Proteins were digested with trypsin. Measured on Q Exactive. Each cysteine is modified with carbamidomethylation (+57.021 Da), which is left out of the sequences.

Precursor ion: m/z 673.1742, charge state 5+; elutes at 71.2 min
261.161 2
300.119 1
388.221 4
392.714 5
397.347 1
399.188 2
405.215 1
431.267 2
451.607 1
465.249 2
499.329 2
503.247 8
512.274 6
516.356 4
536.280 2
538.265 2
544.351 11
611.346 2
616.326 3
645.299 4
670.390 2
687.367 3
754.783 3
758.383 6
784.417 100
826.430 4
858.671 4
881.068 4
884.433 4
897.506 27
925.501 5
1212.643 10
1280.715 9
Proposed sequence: IFLGLPAAPGAAGSGFIPSDVLVSQVLPAIN[+0.9840]GSPK (90%)
Modifications: deamidation on N31 | Theoretical neutral mass: 3360.8333 Da | Mass error: +0.4 ppm | Matched intensity: 77% | Bonds covered: 10 of 34 | Observed mass: 3360.835 Da
What each peak is:
261.161 2 b2
300.119 1 internal PSD
388.221 4 y4
392.714 5 y8 2+
397.347 1 ?
399.188 2 internal PSDV
405.215 1 internal SGFI
431.267 2 b4
451.607 1 ?
465.249 2 internal PAAPGA
499.329 2 ?
503.247 8 y5
512.274 6 internal PSDVL
516.356 4 a5
536.280 2 ?
538.265 2 ?
544.351 11 b5
611.346 2 ?
616.326 3 y6
645.299 4 ?
670.390 2 ?
687.367 3 y7
754.783 3 ?
758.383 6 ?
784.417 100 y8
826.430 4 ?
858.671 4 ?
881.068 4 ?
884.433 4 ?
897.506 27 y9
925.501 5 ?
1212.643 10 ?
1280.715 9 b15